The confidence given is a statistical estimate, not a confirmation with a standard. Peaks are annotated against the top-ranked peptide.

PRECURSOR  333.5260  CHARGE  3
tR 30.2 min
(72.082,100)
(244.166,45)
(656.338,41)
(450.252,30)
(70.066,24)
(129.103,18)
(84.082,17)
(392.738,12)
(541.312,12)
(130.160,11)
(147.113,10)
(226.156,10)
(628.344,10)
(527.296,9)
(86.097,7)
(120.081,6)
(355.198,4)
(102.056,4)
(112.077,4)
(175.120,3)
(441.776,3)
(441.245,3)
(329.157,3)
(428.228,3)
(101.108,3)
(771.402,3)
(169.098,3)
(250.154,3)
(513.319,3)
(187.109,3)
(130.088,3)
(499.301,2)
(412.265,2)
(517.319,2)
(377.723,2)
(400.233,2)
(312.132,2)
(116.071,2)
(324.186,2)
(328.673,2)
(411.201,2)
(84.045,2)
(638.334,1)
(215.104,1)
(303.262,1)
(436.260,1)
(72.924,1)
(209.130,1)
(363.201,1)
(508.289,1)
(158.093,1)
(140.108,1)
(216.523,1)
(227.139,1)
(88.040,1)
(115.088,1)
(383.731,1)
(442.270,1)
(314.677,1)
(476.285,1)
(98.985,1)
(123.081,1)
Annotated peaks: 147.113 (y1 +K), 244.166 (y2 +P), 187.109 (y3 2+ +E), 392.738 (y7 2+), 450.252 (y8 2+ +D), 215.104 (b2 +VD), 428.228 (b4 +GR), 527.296 (b5 +V), 129.103 (y1-H2O), 130.088 (y1-NH3), 226.156 (y2-H2O), 227.139 (y2-NH3), 355.198 (y3-H2O), 383.731 (y7-H2O 2+), 441.245 (y8-H2O 2+), 411.201 (b4-NH3), 400.233 (a4), 499.301 (a5), 329.157 (internal DGR), 412.265 (internal GRVV), 70.066 (Imm-P), 72.082 (Imm-V), 84.045 (Imm-E-H2O), 84.082 (Imm-K-NH3), 88.040 (Imm-D), 101.108 (Imm-K), 102.056 (Imm-E)
Top hit: VDGRVVEPK - 99%
Matched intensity: 70% | Backbone bonds with an ion: 7 of 8 | Neutral mass: 997.556 Da | Order not fixed by the main ion series: G3-R4

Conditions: Biological source: Homo sapiens. Sample details: strain: U2OS; material: cells (histone gel bands from total extract). Digestion: trypsin. Spectra were recorded on Q Exactive HF using HCD fragmentation.